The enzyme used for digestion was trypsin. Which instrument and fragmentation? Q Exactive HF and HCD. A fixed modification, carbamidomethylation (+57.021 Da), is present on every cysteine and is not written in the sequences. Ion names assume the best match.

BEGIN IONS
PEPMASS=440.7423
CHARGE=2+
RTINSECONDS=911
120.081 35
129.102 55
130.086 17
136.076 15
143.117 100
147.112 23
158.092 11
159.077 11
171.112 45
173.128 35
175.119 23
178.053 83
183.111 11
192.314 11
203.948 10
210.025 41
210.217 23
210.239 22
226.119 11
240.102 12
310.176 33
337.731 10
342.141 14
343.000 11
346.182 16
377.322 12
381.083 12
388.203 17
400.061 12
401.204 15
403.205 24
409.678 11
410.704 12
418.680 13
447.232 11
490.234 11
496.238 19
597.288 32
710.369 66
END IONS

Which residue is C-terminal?
Lysine, written K.

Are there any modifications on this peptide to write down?
No modifications to list.

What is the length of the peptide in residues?
It contains 8 residues.

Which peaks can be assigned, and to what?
[(129.102, "y1-18"), (130.086, "y1-17"), (136.076, "immonium Y"), (143.117, "a2"), (147.112, "y1"), (171.112, "b2"), (310.176, "y2"), (401.204, "LTGE internal"), (496.238, "y4"), (597.288, "y5"), (710.369, "y6")]

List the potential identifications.
AVLTGEYK - confident, 98%

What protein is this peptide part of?
Poly [ADP-ribose] polymerase tankyrase-1 (Tnks, Q6PFX9), residues 321 to 328.

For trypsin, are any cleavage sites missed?
None present.

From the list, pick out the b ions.
b2.